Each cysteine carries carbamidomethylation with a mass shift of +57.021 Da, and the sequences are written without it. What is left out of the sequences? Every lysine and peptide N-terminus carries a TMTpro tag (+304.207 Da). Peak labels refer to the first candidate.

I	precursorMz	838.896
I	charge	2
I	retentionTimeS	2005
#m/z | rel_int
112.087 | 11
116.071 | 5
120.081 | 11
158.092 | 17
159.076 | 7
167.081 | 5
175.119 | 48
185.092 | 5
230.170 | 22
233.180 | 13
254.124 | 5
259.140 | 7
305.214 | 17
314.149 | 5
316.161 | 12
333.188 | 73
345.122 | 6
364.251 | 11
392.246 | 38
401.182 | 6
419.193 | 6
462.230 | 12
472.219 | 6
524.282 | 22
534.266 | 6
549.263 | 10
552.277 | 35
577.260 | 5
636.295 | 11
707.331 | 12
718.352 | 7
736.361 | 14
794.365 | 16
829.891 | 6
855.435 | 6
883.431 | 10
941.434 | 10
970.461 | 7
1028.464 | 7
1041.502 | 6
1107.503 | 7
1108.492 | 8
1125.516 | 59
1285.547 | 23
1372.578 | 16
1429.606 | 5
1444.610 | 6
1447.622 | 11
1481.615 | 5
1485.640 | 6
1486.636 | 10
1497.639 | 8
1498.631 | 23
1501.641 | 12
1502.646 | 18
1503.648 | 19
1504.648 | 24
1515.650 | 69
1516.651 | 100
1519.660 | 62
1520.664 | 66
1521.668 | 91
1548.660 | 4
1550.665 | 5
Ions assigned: {"112.087": "imm(R-17)", "120.081": "imm(F)", "158.092": "y1-17", "159.076": "internal-SA", "167.081": "internal-PS-18", "175.119": "y1", "185.092": "internal-PS", "259.140": "y2-17", "305.214": "tag ion", "316.161": "y3-17", "333.188": "y3", "345.122": "internal-CPS", "364.251": "a1", "392.246": "b1", "419.193": "internal-PSFS", "462.230": "y4", "524.282": "a2", "534.266": "b2-18", "549.263": "y5", "552.277": "b2", "577.260": "internal-PSFSAS", "636.295": "y6", "707.331": "y7", "718.352": "b4-18", "736.361": "b4", "794.365": "y8", "829.891": "precursor-18^2+", "855.435": "a5", "883.431": "b5", "941.434": "y9", "970.461": "b6", "1028.464": "y10", "1041.502": "b7", "1107.503": "y11-18", "1108.492": "y11-17", "1125.516": "y11", "1285.547": "y12"}
Call: SCPSFSASSEGTR - very strong
PTMs: only the fixed ones
Formula: C62[13C]7H110N18[15N]2O26S
Cleavages seen: 11 of 12
Protein match: Deoxycytidine kinase (DCK, P27707)
Protein positions: 8-20
Measured neutral mass: 1675.777 Da

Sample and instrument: Organism: Homo sapiens. The sample: strain: PC3; fraction: 5. Proteins were subjected to digestion with trypsin. Acquired on Q Exactive with HCD.